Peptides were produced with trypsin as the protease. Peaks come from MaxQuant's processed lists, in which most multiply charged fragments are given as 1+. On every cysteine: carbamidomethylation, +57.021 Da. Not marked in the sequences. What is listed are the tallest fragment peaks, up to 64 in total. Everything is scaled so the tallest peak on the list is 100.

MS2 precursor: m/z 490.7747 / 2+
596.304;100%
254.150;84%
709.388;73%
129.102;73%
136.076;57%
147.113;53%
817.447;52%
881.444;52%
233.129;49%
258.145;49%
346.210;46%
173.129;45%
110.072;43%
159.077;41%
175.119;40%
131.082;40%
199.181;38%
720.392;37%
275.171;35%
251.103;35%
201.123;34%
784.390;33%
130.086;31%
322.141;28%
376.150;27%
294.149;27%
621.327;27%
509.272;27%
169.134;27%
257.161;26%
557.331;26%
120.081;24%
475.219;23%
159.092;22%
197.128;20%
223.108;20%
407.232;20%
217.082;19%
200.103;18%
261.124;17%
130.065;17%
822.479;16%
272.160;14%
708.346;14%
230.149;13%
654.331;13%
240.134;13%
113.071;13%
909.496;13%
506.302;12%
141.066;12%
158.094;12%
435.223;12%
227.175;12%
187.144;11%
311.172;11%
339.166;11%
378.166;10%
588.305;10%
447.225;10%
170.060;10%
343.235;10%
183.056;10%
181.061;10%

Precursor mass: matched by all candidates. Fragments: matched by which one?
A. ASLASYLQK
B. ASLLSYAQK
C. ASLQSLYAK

Chosen: B (ASLLSYAQK). Count of matched b and y ions: 7 for A, 10 for B and 6 for C.

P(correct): 99%
Assignments:
y5	596.304
b3-H2O	254.150
y6	709.388
y1-H2O	129.102
imm(Y)	136.076
y1	147.113
y2-NH3	258.145
y3	346.210
b2	159.077
a2	131.082
y2	275.171
y1-NH3	130.086
SYA internal	322.141
y4	509.272
y2-H2O	257.161
y7	822.479
b3	272.160
y8	909.496
b2-H2O	141.066
LSYA internal	435.223